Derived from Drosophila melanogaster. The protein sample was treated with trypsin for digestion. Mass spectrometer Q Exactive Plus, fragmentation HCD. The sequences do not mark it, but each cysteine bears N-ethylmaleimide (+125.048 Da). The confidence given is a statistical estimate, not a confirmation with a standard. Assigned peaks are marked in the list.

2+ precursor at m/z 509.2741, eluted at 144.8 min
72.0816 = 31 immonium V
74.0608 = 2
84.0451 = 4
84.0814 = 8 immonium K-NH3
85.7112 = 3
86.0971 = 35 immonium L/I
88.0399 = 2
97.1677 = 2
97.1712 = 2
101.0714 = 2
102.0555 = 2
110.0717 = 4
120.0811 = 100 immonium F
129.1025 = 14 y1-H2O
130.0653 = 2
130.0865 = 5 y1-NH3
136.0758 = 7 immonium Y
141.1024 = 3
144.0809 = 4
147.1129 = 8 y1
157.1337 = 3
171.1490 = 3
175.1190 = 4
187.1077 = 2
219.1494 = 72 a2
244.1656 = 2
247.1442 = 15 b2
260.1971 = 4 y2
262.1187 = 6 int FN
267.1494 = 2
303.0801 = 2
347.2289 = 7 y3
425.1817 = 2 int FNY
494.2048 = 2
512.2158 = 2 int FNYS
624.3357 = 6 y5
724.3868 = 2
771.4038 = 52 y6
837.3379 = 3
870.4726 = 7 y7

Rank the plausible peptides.
FVFNYSLK [0.99]